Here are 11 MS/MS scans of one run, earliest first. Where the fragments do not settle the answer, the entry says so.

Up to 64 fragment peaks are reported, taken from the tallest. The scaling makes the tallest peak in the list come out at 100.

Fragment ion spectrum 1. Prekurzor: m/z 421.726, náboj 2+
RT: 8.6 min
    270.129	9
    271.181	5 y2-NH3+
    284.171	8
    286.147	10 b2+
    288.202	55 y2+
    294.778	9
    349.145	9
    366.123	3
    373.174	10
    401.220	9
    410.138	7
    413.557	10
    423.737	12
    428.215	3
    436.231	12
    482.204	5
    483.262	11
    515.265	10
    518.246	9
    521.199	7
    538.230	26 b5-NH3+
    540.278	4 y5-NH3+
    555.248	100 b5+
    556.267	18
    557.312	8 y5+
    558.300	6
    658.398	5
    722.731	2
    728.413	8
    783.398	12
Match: REPGDIR 80% or other 20%

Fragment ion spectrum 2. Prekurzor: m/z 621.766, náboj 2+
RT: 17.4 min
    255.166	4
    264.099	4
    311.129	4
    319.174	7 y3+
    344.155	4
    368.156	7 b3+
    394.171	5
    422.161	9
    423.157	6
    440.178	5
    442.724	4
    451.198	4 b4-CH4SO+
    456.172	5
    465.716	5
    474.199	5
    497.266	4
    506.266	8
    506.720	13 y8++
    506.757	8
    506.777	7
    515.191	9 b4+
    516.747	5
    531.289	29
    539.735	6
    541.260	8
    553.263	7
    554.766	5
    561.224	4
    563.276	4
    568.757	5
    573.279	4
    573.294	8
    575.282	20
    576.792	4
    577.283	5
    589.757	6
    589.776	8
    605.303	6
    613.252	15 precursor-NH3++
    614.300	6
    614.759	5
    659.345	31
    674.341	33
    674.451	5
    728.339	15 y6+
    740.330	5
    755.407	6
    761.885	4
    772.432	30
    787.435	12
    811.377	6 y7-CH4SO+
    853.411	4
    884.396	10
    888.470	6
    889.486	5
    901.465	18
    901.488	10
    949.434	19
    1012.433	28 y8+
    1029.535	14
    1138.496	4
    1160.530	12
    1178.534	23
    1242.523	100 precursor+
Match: TEHM(+15.99)FFDGSR 90%
Intensity explained: 29%
Backbone bonds with an ion: 4 of 9

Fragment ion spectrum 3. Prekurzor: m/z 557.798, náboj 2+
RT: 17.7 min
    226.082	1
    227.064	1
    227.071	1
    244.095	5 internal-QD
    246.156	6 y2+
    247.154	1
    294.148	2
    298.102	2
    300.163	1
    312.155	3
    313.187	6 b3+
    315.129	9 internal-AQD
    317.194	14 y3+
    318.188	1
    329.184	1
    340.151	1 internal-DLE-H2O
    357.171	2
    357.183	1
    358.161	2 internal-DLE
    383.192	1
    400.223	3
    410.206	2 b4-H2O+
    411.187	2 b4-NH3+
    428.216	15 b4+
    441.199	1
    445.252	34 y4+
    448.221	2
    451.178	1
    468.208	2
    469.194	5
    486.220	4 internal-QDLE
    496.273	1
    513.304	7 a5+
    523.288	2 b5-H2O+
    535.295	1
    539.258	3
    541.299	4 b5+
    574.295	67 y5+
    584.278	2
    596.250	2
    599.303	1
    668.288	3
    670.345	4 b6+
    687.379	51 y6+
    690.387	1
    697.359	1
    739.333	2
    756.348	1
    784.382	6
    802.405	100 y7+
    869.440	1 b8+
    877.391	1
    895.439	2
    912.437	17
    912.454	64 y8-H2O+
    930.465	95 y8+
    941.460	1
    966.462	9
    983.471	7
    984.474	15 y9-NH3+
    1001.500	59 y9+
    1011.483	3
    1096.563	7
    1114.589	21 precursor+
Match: IAQDLEQAAR 99%
Intensity explained: 85%
Backbone bonds with an ion: 8 of 9

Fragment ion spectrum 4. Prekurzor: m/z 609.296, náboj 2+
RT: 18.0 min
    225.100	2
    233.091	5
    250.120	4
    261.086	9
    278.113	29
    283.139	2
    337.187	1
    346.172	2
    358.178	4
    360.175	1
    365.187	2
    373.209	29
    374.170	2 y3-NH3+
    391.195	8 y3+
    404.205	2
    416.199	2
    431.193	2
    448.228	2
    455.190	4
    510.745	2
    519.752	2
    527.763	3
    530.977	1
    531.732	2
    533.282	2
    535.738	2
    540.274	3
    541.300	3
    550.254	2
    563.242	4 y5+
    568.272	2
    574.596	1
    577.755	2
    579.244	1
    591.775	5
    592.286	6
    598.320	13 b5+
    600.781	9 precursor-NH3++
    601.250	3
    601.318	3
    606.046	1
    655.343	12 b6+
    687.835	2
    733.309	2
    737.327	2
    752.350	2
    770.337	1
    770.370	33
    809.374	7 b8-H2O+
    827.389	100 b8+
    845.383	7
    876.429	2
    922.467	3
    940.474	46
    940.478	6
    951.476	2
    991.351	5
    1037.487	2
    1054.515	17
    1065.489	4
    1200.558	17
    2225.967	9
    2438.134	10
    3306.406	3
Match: IENIQGGDDTR 55% or other 45%

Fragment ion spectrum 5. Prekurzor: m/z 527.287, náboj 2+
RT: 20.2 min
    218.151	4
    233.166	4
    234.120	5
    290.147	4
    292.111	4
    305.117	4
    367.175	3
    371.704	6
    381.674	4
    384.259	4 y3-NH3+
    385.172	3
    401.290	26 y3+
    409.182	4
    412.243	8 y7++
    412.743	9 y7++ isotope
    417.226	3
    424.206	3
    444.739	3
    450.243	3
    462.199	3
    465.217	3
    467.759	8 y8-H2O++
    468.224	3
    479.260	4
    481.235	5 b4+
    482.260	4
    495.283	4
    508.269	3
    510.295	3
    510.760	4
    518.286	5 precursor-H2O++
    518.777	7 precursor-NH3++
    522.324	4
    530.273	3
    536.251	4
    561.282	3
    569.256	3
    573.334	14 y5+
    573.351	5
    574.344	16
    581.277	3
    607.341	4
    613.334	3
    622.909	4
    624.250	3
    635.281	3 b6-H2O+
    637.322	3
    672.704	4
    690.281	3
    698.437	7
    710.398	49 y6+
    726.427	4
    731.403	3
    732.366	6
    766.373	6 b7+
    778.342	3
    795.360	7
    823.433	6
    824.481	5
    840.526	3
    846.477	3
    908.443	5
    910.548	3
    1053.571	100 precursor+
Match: TELHGDILR 99%
Intensity explained: 54%
Backbone bonds with an ion: 5 of 8

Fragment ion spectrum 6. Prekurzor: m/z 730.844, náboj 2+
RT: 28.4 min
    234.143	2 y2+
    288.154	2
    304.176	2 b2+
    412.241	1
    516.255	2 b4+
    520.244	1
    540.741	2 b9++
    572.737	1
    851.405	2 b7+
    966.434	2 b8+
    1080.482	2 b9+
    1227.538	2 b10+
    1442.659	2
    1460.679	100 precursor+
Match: FRPDTSFDNFSK 90%
Intensity explained: 94%
Backbone bonds with an ion: 6 of 11

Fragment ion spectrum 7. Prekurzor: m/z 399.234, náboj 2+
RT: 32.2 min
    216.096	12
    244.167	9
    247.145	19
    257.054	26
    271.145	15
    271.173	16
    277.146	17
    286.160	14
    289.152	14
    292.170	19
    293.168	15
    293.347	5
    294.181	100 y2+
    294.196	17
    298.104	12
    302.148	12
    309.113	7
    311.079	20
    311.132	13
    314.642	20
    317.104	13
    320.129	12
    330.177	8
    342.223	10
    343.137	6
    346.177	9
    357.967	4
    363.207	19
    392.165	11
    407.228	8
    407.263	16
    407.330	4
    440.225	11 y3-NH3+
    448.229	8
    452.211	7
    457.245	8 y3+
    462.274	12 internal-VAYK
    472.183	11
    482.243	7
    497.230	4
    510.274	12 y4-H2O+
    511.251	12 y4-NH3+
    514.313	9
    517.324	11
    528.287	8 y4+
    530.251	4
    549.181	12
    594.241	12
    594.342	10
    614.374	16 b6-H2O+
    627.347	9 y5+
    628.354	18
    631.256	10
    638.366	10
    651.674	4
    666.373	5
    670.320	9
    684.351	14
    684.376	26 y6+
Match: LGVAYKF 99%
Intensity explained: 27%
Backbone bonds with an ion: 5 of 6

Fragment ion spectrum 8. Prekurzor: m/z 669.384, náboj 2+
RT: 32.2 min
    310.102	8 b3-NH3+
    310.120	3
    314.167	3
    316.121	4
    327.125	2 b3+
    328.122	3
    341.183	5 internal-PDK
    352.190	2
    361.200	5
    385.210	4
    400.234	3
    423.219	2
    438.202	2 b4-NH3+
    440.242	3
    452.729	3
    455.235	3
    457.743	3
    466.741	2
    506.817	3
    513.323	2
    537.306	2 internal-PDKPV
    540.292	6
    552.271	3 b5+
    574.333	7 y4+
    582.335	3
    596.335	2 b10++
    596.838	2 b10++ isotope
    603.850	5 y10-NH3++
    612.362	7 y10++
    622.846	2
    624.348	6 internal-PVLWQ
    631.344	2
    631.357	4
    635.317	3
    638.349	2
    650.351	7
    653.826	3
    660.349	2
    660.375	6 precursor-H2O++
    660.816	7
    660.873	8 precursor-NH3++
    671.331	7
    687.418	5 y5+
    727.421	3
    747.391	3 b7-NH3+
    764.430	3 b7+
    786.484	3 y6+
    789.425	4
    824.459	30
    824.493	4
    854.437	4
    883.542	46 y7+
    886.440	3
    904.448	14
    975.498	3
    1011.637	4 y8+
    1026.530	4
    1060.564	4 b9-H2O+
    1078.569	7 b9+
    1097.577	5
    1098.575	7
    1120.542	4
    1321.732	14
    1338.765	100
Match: NPDKPVLWQIK 99%
Intensity explained: 32%
Backbone bonds with an ion: 8 of 10

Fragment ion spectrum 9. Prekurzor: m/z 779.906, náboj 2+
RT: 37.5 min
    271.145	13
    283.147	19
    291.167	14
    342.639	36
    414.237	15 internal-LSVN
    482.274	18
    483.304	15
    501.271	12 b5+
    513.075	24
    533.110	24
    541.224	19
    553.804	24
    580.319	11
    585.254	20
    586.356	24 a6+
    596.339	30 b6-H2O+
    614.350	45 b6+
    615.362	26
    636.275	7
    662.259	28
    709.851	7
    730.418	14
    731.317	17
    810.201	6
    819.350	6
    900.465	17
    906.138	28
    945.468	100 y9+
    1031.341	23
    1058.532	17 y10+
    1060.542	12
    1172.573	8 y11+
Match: SLSVNIPTGIEDGTR 60% or other 40%

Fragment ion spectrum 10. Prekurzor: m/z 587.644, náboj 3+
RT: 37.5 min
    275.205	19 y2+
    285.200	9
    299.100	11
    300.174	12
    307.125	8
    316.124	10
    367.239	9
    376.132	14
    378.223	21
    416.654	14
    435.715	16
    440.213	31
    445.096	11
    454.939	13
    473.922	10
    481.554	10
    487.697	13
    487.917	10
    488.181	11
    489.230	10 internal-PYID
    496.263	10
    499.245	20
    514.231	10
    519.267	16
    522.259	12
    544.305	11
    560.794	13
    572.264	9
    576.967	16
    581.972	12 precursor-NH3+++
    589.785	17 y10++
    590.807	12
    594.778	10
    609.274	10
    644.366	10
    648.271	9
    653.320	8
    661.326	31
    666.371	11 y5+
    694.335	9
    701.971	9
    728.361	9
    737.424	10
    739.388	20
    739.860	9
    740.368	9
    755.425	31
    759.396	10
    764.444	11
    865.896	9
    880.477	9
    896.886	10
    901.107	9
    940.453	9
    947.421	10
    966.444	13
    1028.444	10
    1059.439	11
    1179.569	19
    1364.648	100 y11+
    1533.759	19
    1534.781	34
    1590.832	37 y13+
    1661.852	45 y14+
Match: VAIIWEGDNPYIDKK 90%
Intensity explained: 26%
Backbone bonds with an ion: 6 of 14

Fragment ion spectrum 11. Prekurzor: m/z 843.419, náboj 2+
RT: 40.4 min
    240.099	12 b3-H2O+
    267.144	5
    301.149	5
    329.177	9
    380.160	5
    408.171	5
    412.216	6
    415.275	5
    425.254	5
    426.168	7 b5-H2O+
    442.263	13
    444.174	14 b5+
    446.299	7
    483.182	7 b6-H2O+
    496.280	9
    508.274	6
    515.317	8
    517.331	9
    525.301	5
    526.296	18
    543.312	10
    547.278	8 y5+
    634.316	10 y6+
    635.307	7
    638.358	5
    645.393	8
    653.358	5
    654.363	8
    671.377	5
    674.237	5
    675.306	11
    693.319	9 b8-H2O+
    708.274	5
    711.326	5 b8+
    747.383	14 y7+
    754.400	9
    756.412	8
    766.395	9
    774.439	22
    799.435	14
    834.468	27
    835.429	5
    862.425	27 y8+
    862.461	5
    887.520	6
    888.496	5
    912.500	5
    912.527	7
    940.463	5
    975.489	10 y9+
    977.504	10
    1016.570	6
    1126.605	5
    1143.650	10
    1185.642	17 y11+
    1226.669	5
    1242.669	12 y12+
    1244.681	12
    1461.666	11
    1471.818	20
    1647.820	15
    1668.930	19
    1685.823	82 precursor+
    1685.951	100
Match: EGAADGPLLDLSDDAVK 90%
Intensity explained: 31%
Backbone bonds with an ion: 7 of 16

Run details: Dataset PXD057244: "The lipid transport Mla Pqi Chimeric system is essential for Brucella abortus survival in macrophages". Sample source (organism): Brucella abortus. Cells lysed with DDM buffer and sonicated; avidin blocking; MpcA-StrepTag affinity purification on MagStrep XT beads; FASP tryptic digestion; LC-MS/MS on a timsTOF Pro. Experimental condition: material: cell lysate; extract: Strep-tag affinity pull-down of MpcA (MagStrep XT beads). For digestion, trypsin was used. The experiment used timsTOF Pro as its mass spectrometer.